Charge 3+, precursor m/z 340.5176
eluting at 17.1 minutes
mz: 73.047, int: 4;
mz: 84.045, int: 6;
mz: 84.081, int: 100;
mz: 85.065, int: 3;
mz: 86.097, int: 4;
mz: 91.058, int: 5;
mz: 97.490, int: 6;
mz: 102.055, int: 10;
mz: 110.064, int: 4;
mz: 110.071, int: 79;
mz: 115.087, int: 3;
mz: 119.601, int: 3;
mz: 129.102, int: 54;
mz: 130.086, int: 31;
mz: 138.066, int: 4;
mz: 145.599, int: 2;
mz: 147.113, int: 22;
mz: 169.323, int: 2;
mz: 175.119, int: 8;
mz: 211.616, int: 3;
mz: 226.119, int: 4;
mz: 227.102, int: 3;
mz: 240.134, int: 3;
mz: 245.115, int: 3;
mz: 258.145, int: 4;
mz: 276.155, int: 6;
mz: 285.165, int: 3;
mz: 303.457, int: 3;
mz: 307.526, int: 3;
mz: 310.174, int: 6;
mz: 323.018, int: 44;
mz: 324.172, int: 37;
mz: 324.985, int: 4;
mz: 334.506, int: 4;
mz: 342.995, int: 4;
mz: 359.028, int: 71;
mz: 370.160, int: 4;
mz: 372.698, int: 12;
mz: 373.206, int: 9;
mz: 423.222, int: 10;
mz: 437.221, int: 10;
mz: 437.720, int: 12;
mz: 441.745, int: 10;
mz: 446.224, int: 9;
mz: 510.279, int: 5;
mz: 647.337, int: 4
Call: HQRPQPEK
Probability: 0.99
Molecular formula: C43H70N16O13; Calculated mass: 1018.5308 Da; Mass error: +0.1 ppm; Explained intensity: 63%; Source protein: Pre-mRNA-splicing factor SLU7 (Slu7, Q8BHJ9); Protein positions: 84-91; Taxon: Mus musculus; Neutral mass: 1018.531 Da
Fragment ions:
84.081,immonium K-NH3
110.071,immonium H
129.102,y1-H2O+
324.172,b5++
130.086,y1-NH3+
147.113,y1+
372.698,b6++
441.745,y7++
102.055,immonium E
437.221,b7++
373.206,y3+
276.155,y2+
84.045,immonium E-H2O
510.279,int. QRPQ
647.337,b5+
258.145,y2-H2O+
211.616,b3++

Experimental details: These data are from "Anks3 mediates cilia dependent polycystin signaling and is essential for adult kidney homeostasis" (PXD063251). The sample was prepared from Mus musculus. Experimental condition: strain: Pkd1 flox/flox; Pax8rtTA; TetOCre; material: primary kidney cell culture; extract: anti-Anks3 immunoprecipitate, 75 kDa gel band. Enzyme used for proteolysis: trypsin. Acquired on Q Exactive Plus.